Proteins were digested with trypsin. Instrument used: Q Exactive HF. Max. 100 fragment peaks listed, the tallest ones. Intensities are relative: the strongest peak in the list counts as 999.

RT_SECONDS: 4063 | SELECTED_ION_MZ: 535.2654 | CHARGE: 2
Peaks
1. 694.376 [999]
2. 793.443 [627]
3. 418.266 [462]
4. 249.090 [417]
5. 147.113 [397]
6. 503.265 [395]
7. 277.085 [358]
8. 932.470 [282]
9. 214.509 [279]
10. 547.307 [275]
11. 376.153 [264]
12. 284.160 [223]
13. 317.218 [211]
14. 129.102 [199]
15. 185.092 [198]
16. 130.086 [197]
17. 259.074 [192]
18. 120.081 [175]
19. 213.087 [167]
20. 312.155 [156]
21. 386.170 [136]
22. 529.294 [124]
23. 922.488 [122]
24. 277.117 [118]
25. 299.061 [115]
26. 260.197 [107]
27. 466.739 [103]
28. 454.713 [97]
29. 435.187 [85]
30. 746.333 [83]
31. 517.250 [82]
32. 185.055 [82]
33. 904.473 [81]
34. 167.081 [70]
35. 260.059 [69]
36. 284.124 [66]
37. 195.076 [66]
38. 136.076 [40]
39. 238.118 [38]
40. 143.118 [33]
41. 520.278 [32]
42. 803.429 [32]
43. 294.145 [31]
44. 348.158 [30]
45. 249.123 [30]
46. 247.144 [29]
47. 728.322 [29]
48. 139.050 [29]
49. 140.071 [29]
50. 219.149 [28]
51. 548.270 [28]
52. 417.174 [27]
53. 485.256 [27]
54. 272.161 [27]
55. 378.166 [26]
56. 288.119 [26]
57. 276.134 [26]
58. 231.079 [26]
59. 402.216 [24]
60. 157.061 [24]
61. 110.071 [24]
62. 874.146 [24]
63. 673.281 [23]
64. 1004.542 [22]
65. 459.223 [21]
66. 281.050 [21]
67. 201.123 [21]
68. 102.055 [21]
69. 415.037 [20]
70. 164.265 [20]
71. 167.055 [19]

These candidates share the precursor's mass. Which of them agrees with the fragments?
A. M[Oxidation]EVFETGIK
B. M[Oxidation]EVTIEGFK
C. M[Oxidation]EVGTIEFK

It is A, M[Oxidation]EVFETGIK. The number of matched b and y ions is 10 for A, 6 for B and 6 for C.

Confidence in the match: secure, 99%
Explained peaks: {"E immonium": 102.055, "F immonium": 120.081, "y1-H2O": 129.102, "y1-NH3": 130.086, "y1": 147.113, "y4-NH3++": 201.123, "b2-CH4SO": 213.087, "int. VF-CO": 219.149, "int. VF": 247.144, "a2": 249.090, "int. FE-CO": 249.123, "b2-H2O": 259.074, "y2": 260.197, "int. TGI": 272.161, "b2": 277.085, "int. FE": 277.117, "int. ETG": 288.119, "b3-CH4SO": 312.155, "y3": 317.218, "a3": 348.158, "b3": 376.153, "int. FET": 378.166, "y4": 418.266, "int. FETG": 435.187, "b4-CH4SO": 459.223, "precursor-CH4SO++": 503.265, "y5-H2O": 529.294, "y5": 547.307, "y6": 694.376, "b7-CH4SO": 746.333, "y7": 793.443, "y8-H2O": 904.473, "y8": 922.488}